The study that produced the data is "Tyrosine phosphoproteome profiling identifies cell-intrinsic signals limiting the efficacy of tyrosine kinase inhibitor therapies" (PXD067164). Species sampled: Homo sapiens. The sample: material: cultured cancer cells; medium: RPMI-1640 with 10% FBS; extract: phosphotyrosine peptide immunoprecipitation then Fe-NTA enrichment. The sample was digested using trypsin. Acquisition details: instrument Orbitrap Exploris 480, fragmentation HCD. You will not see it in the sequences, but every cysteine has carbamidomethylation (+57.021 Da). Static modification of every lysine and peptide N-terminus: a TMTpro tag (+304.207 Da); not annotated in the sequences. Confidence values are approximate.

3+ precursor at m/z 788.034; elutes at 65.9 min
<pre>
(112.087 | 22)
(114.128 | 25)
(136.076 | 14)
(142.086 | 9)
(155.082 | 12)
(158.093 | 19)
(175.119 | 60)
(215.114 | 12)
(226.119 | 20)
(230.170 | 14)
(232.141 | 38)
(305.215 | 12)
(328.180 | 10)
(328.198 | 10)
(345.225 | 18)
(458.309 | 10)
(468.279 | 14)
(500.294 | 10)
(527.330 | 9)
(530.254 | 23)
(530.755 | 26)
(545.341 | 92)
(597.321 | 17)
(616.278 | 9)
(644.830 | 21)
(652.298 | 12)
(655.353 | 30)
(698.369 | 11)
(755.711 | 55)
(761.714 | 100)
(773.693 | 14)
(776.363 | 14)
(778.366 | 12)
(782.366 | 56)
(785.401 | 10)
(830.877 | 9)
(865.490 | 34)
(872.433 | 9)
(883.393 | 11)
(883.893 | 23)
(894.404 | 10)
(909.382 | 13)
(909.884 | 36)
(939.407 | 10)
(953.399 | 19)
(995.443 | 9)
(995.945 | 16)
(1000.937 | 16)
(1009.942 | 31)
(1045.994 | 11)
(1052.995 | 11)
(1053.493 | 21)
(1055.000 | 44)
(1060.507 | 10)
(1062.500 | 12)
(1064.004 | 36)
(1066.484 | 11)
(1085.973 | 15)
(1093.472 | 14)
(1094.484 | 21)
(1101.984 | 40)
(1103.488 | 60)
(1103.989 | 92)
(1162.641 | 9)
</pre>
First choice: YETSSTSAGDRY[+79.9663]DSLLGR, probability 0.99
Elemental formula: C90[13C]7H154N25[15N]2O39P
Calculated monoisotopic mass: 2361.0810 Da
Bond coverage: 13 of 17
Source protein: Protein phosphatase 1 regulatory subunit 12A (PPP1R12A, O14974)
Location: 890-907
Organism: Homo sapiens
Precursor neutral mass: 2361.080 Da
Stretches of unproven order: T6-S7, G9-D10, R11-D13
Labelled peaks:
mz,ion
175.119,y1
232.141,y2
345.225,y3
458.309,y4
545.341,y5
530.254,y8^2
616.278,y10^2
883.393,y16^2
468.279,b1
597.321,b2
698.369,b3
785.401,b4
872.433,b5
1060.507,b7
909.382,b13^2
1094.484,b17^2
158.093,y1-17
215.114,y2-17
328.198,y3-17
527.330,y5-18
939.407,y17-17^2
1085.973,b17-17^2
782.366,prec-17^3
112.087,imm. R-17
136.076,imm. Y
305.215,whole tag
530.755,y8^2 13C
883.893,y16^2 13C